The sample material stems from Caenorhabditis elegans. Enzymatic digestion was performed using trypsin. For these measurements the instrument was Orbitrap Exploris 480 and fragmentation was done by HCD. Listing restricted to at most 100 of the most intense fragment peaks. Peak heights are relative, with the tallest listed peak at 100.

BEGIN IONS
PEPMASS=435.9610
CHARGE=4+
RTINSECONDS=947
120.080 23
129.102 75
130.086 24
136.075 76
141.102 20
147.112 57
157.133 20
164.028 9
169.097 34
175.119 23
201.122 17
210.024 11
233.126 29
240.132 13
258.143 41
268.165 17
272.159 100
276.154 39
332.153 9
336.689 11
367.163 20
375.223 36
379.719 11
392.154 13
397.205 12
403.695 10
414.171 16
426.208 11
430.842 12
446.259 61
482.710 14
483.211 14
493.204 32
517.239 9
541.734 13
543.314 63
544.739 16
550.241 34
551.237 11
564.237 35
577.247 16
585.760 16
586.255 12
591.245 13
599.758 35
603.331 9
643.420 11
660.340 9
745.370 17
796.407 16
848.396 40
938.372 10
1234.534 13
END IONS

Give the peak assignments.
147.112 -> y1 | 276.154 -> y2 | 375.223 -> y3 | 446.259 -> y4 | 543.314 -> y5 | 272.159 -> y5^2+ | 482.710 -> b8^2+ | 564.237 -> b9^2+ | 599.758 -> b10^2+ | 129.102 -> y1-H2O | 130.086 -> y1-NH3 | 258.143 -> y2-H2O | 591.245 -> b10-NH3^2+ | 141.102 -> AP-CO internal | 169.097 -> AP internal | 240.132 -> APA internal | 268.165 -> PAV internal | 397.205 -> PAVE internal | 136.075 -> imm Y | 483.211 -> b8^2+ iso1

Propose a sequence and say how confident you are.
DDEHKNQPYAPAVEK [0.99]

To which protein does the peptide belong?
Rab GDP dissociation inhibitor (gdi-1, Q2V4S2), residues 195 to 209.

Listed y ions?
y1, y2, y3, y4 and y5.

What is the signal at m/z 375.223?
The ion y3 gives the peak at m/z 375.223; it corresponds to the last 3 residues (VEK), charge 1+.

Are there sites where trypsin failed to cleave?
Yes; the enzyme missed 1, after K5.